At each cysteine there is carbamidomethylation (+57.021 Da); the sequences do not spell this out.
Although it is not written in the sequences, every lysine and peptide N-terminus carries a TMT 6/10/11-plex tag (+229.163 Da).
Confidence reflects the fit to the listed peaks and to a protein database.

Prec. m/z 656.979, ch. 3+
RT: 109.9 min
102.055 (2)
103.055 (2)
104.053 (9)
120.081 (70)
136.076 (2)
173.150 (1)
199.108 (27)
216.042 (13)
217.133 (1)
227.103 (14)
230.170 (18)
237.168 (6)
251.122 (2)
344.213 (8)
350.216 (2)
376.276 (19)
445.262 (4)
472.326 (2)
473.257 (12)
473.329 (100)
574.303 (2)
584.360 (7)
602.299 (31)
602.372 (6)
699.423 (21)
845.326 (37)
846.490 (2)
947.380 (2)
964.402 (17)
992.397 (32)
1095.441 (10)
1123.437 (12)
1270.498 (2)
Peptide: NEEY(+79.97)FMFPEPK (very strong, 99%)
Monoisotopic mass: 1967.9146 Da | Share of listed intensity explained: 98% | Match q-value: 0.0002 | Protein: Maternal embryonic leucine zipper kinase (MELK, Q14680) | Taxon: Homo sapiens | Precursor neutral mass: 1967.915 Da | Order not fixed by the main ion series: none
Matched peaks:
102.055 (2) (immonium E)
103.055 (2) (none)
104.053 (9) (immonium M)
120.081 (70) (immonium F)
136.076 (2) (immonium Y)
173.150 (1) (none)
199.108 (27) (int PE-CO)
216.042 (13) (immonium Y(ph))
217.133 (1) (none)
227.103 (14) (int PE)
230.170 (18) (cleaved tag)
237.168 (6) (y2^2)
251.122 (2) (none)
344.213 (8) (b1)
350.216 (2) (y4^2)
376.276 (19) (y1)
445.262 (4) (a2)
472.326 (2) (none)
473.257 (12) (b2)
473.329 (100) (y2)
574.303 (2) (a3)
584.360 (7) (y3-H2O)
602.299 (31) (b3)
602.372 (6) (y3)
699.423 (21) (y4)
845.326 (37) (b4)
846.490 (2) (y5)
947.380 (2) (none)
964.402 (17) (a5)
992.397 (32) (b5)
1095.441 (10) (a6)
1123.437 (12) (b6)
1270.498 (2) (b7)

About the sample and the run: Sample: Homo sapiens. Experimental condition: material: epithelial cells; health: HER2-positive breast cancer; extract: phosphotyrosine immunoprecipitation and IMAC phosphopeptide enrichment. Cleavage enzyme: trypsin. Fragmentation was carried out by HCD, with Q Exactive as the instrument.